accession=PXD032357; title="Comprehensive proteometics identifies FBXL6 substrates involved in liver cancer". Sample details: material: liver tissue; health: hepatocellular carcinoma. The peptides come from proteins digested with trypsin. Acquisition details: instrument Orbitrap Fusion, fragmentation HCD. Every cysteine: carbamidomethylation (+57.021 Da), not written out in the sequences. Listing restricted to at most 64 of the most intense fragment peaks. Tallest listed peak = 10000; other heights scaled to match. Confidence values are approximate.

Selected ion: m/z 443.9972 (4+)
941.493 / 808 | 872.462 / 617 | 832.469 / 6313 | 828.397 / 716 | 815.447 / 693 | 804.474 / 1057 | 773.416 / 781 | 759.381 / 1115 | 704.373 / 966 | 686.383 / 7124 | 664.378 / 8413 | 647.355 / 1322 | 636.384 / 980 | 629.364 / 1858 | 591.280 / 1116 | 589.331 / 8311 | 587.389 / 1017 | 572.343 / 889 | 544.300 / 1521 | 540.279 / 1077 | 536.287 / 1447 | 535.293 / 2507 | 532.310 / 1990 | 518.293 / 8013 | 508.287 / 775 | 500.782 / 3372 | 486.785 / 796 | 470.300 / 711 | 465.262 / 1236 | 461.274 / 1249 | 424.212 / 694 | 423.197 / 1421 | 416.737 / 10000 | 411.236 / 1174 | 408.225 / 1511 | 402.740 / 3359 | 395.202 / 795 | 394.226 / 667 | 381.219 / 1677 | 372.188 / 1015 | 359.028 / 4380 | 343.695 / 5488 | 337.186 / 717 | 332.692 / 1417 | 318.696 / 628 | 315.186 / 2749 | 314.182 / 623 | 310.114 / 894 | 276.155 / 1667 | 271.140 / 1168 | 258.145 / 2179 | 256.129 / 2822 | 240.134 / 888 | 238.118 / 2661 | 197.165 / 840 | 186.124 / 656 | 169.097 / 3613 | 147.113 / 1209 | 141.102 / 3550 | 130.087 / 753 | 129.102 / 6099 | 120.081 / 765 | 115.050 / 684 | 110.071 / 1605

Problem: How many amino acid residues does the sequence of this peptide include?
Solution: Length: 16 residues.

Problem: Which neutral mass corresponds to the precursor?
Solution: 1771.960 Da; that is (m/z − 1.00728) times 4.

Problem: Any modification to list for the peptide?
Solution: Modified: yes (a diglycine remnant of ubiquitin on K14).

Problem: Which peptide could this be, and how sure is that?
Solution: KLLDGHPAPASPAK(gg)EK
Confidence: almost certain

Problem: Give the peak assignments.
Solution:
* 416.737 = b8^2+
* 664.378 = b6
* 589.331 = y4
* 518.293 = y3
* 686.383 = y5
* 832.469 = b8
* 129.102 = y1-H2O
* 343.695 = y5^2+
* 169.097 = internal PA
* 141.102 = internal PA-CO
* 500.782 = b10^2+
* 256.129 = internal PAS
* 238.118 = internal PAS-H2O
* 535.293 = b11-H2O^2+
* 258.145 = y2-H2O
* 381.219 = b7^2+
* 276.155 = y2
* 110.071 = imm(H)
* 544.300 = b11^2+
* 408.225 = b8-NH3^2+
* 423.197 = internal LDGH
* 332.692 = b6^2+
* 647.355 = b6-NH3
* 465.262 = b9^2+
* 147.113 = y1
* 411.236 = internal PAK(gg)
* 540.279 = internal PAK(gg)E
* 804.474 = a8
* 372.188 = internal K(gg)E
* 636.384 = a6
* 310.114 = internal DGH
* 240.134 = internal APA
* 773.416 = y6
* 130.087 = y1-NH3
* 337.186 = internal PAPA
* 470.300 = b4
* 815.447 = b8-NH3
* 314.182 = internal AK(gg)

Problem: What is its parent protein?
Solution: Transmembrane protein 176B (Tmem176b, Q9R1Q6), residues 243 to 258.